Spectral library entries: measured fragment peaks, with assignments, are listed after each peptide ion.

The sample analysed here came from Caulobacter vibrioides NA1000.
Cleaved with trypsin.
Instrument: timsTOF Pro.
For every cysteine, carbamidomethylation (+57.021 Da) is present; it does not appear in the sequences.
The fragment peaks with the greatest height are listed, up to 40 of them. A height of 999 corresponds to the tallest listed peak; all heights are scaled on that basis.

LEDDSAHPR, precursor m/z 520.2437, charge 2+
203.06 113 int(DS)
243.13 95 b2
254.15 97
255.14 167
255.14 116 y2-NH3
272.17 303 y2
305.19 110
340.12 80
358.16 95 b3
359.13 112
365.10 87
371.27 102
380.68 113
388.23 121
393.15 89
399.19 97 y7++
403.23 92
409.23 84 y3
412.17 115
444.74 95
445.69 95
454.70 154 y8-H2O++
463.70 325 y8++
482.27 120
489.67 80
497.69 116
498.73 138
547.17 97
565.28 103
567.30 395 y5
628.37 93
631.36 118
679.37 92
682.30 97
682.33 330 y6
683.17 100
768.32 167 b7
780.32 267 y7-NH3
797.35 999 y7
926.40 532 y8
Assignment confidence: 0.99

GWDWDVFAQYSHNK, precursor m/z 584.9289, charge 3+
216.11 160 a2
244.10 128 b2
261.15 133 y2
274.12 254 int(WD-CO)
285.08 89
285.09 122
300.08 79
302.11 296 int(WD)
359.13 127 b3
398.21 258 y3
401.18 80 int(WDV)
417.14 999 int(DWD)
485.25 327 y4
498.18 68
516.21 372 int(DWDV)
547.77 63
558.20 66
560.25 119
579.26 90 precursor-NH3+++
631.28 155 y5-NH3
648.31 468 y5
663.28 89
697.83 295 y11++
701.29 104
706.32 69
741.30 95 b6-H2O
759.34 211 y6-NH3
776.36 262 y6
830.39 121 y7-NH3
847.40 540 y7
976.45 149 y8-H2O
994.47 786 y8
1094.56 64
1208.56 210
1208.57 260 y10
1377.62 166 y11-NH3
1491.66 97 y12-H2O
1509.67 595 y12
1511.68 137
1651.74 143
Assignment confidence: 0.99

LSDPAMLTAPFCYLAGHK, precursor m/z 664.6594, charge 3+
226.15 80
284.12 150
300.14 114 int(PAM)
301.12 78
353.15 89
370.14 81
377.16 78
381.14 102
385.22 85
405.16 152 int(PFC)
412.23 105 y4
413.22 155 int(PAML)
416.17 101
454.21 94
488.29 87
514.26 80
525.32 80 y5
526.32 104
528.24 164
542.28 98
560.28 172
567.30 302
585.30 465 int(PAMLTA)
598.29 150
615.28 400 b6
632.81 150 y11++
688.38 261 y6
721.33 79
793.39 225
831.41 106
848.40 391 y7
896.43 82 y16++
900.44 76 b9
919.98 76
1092.53 999 y9
1092.54 425
1377.73 226
1657.83 166
1676.83 269 y15
1676.84 115
Assignment confidence: 0.99

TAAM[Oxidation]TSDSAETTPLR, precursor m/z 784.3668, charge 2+
318.11 126
385.26 372 y3
391.16 61
391.17 95 b4
392.17 65
428.19 40
474.21 70 b5-H2O
486.30 122 y4
488.31 61
492.21 37 b5
494.21 36
579.22 60
587.34 65 y5
630.81 40
631.81 45
643.74 38
667.33 50
680.83 40
689.33 38 y13-H2O++
689.82 134 y13-NH3++
698.33 68 y13++
701.80 37
716.39 78 y6
717.40 90
738.85 61
763.83 41
775.33 78
775.37 87 precursor-H2O++
809.29 45
834.36 50
874.46 80 y8
875.46 95
989.49 199 y9
1076.52 213 y10
1177.55 166 y11
1306.59 159 y12-H2O
1324.60 146 y12
1395.64 274 y13
1567.72 816
1567.73 999 precursor
Assignment confidence: 0.99